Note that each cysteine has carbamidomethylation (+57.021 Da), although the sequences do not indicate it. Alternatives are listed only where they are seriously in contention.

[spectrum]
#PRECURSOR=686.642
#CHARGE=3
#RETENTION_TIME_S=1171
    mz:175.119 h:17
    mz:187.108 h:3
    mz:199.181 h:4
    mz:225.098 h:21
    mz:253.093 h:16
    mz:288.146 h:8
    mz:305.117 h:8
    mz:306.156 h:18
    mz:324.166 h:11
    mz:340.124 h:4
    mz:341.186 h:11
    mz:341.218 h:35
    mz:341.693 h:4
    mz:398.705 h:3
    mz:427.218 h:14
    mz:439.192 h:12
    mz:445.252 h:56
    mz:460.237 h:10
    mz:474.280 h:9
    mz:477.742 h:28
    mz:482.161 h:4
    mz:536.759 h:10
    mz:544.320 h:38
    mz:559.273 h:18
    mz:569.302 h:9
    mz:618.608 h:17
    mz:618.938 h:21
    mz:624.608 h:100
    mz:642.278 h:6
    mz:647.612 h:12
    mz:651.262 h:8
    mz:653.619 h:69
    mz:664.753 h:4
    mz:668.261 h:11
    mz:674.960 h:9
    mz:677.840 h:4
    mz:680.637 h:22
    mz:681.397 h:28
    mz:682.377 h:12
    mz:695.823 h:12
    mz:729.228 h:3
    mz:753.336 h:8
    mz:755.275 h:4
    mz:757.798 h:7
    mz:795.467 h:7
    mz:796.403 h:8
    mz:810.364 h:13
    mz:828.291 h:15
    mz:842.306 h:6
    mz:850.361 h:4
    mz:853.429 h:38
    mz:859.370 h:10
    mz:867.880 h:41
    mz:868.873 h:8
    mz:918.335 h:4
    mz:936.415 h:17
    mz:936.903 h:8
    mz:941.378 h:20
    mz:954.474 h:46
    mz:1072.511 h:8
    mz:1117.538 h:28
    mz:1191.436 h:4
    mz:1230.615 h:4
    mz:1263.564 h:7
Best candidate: VSHDNDCLYTGDHVGNVR
Assignment confidence: 99%
Modifications: only the fixed ones; Molecular formula: C84H128N28O31S; Theoretical neutral mass: 2056.9021 Da; Matched intensity: 71%; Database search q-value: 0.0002; Protein's organism: Psylliodes chrysocephalus; Neutral mass: 2056.904 Da
Fragment ions: 175.119 y1 | 445.252 y4 | 544.320 y5 | 796.403 y7 | 398.705 y7^2+ | 853.429 y8 | 427.218 y8^2+ | 954.474 y9 | 477.742 y9^2+ | 1117.538 y10 | 559.273 y10^2+ | 1230.615 y11 | 695.823 y12^2+ | 753.336 y13^2+ | 810.364 y14^2+ | 867.880 y15^2+ | 936.415 y16^2+ | 624.608 y16^3+ | 653.619 y17^3+ | 187.108 b2 | 324.166 b3 | 439.192 b4 | 668.261 b6 | 828.291 b7 | 941.378 b8 | 757.798 b13^2+ | 859.370 y15-NH3^2+ | 306.156 b3-H2O | 680.637 precursor-H2O^3+ | 225.098 SH internal | 253.093 HD internal | 340.124 SHD internal | 482.161 HDND internal

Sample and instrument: The sample material stems from Psylliodes chrysocephalus. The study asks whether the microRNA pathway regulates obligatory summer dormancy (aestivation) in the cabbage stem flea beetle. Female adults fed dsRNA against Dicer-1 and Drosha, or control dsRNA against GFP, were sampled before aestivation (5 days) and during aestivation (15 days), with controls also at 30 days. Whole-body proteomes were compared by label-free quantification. The sample: material: whole body, adult females (pool of 4). Digest: trypsin. MS instrument: Q Exactive | fragmentation: HCD.